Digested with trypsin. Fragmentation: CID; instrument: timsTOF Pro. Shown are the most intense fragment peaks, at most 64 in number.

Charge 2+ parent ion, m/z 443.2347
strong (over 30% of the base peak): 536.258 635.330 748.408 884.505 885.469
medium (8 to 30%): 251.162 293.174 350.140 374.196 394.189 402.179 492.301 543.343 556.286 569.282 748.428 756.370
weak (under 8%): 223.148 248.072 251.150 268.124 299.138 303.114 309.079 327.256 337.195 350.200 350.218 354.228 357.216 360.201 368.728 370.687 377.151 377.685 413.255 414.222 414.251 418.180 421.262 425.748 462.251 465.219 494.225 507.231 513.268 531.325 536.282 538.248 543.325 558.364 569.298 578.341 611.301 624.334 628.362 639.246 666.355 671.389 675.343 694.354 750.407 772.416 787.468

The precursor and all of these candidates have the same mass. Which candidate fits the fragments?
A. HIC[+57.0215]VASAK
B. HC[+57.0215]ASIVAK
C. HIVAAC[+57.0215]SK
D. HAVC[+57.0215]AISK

C fits best. Ion matches (b and y): 3 for A, 1 for B, 8 for C and 1 for D.

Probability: 99%
Matched peaks: y6 (635.330) | y5 (536.258) | p (885.469) | y7 (748.408) | b5 (492.301) | b3 (350.218) | b2 (251.150) | y4 (465.219) | b4 (421.262) | y3-NH3 (377.151)